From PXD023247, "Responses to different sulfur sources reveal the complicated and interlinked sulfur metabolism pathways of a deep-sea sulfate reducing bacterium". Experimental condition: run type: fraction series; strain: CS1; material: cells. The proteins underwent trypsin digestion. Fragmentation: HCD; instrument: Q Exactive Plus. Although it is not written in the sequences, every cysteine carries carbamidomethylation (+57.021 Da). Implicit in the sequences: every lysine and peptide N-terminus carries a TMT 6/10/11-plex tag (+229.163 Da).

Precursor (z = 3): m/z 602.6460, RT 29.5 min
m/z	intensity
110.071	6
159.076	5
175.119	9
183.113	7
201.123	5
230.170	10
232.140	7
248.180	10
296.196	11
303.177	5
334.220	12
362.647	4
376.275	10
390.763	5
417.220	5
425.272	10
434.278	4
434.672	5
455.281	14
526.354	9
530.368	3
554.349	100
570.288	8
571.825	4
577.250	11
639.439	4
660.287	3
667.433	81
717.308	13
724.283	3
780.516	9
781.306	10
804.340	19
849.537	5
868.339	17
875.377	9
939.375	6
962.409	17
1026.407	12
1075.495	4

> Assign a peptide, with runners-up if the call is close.
GPAVIISASGM[Oxidation]CNAGR (high)

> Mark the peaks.
175.119: y1, 232.140: y2, 303.177: y3, 417.220: y4, 577.250: y5, 724.283: y6, 362.647: y6^2+, 781.306: y7, 868.339: y8, 434.672: y8^2+, 939.375: y9, 1026.407: y10, 455.281: b3, 554.349: b4, 667.433: b5, 780.516: b6, 660.287: y6-64, 717.308: y7-64, 804.340: y8-64, 875.377: y9-64, 962.409: y10-64, 1075.495: y11-64, 849.537: b7-18, 526.354: a4, 639.439: a5, 159.076: internal SA, 183.113: internal IS-18, 201.123: internal IS, 230.170: tag ion

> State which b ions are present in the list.
b3, b4, b5 and b6.

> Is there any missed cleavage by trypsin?
None present.

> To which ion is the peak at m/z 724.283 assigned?
At m/z 724.283: y6, corresponding to the last 6 residues (MCNAGR), charge 1+.

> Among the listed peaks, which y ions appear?
y1, y2, y3, y4, y5, y6, y7, y8, y9 and y10.